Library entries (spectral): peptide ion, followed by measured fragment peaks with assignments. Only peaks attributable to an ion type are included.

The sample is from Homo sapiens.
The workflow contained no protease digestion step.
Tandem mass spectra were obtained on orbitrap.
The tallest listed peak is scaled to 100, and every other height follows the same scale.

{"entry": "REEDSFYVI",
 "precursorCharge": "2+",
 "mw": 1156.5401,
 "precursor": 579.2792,
 "mz_values": [84.0448,86.0972,120.0814,132.1023,136.0760,231.1712,235.1442,263.1391,530.2214,599.2424,617.2548,736.3246,746.3086,764.3226,899.3909,910.3559,927.3862,998.4606,1026.4521],
 "intensity_values": [3,33,16,21,64,15,3,3,9,4,11,13,3,80,48,3,100,21,18],
 "assignment": ["Imm-E-H2O","Imm-L/I","Imm-F","y1","Imm-Y","y2","int. YV-CO","int. YV","b4","b5-H2O","b5","a6","b6-H2O","b6","a7","b7-NH3","b7","a8","b8"]}
Posterior probability: 99%

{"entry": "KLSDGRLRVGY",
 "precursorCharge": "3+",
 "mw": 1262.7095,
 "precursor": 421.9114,
 "mz_values": [136.0765,182.0819,239.1028,427.2180,444.2426,607.3581,820.4799,935.5052,1005.5101,1022.5396,1117.6046,1135.6232],
 "intensity_values": [3,2,1,2,2,2,55,1,2,40,5,100],
 "assignment": ["Imm-Y","y1","y2","b4-NH3","b4","y5","y7","y8","y9-NH3","y9","y10-H2O","y10"]}
Posterior probability: 99%